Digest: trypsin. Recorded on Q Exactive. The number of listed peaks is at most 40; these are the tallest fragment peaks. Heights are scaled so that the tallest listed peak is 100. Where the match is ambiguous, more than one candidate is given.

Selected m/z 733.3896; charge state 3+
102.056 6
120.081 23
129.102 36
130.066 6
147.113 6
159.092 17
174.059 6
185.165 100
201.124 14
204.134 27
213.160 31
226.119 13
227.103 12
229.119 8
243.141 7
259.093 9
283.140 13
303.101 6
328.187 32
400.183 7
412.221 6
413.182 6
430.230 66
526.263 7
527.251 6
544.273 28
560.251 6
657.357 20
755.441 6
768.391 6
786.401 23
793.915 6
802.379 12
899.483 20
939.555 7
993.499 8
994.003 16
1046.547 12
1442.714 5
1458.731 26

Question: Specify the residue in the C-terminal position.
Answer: K, lysine.

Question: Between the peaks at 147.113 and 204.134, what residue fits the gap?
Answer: Difference 57.021, in line with glycine (G) (residue mass 57.021).

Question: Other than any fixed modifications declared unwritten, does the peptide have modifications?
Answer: No, nothing to report.

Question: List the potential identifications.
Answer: LVDLANKPDWLFEINPEGK
Match confidence: highly likely
Could also be: LVDLANKPDWFLEINPEGK (less likely)
The peaks leave doubt about the order of one residue pair.

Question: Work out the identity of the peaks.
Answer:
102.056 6 imm E
120.081 23 imm F
129.102 36 y1-H2O+
130.066 6 none
147.113 6 y1+
159.092 17 imm W
174.059 6 none
185.165 100 a2+
201.124 14 internal-DL-CO
204.134 27 y2+
213.160 31 b2+
226.119 13 none
227.103 12 internal-PE
229.119 8 internal-DL
243.141 7 none
259.093 9 none
283.140 13 none
303.101 6 none
328.187 32 b3+
400.183 7 none
412.221 6 y4-H2O+
413.182 6 none
430.230 66 y4+
526.263 7 y5-H2O+
527.251 6 y5-NH3+
544.273 28 y5+
560.251 6 none
657.357 20 y6+
755.441 6 none
768.391 6 y7-H2O+
786.401 23 y7+
793.915 6 none
802.379 12 none
899.483 20 none
939.555 7 none
993.499 8 y17++
994.003 16 y17++ 13C
1046.547 12 y9+
1442.714 5 none
1458.731 26 none

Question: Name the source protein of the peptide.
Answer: Dehydroascorbate reductase (SHCRBa_012_J22_R_110, A0A059Q0R7, Saccharum hybrid), residues 83 to 101.

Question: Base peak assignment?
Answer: It is a2+ at m/z 185.165: the first 2 residues (LV), charge 1+, minus CO.

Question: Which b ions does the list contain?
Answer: b2 and b3.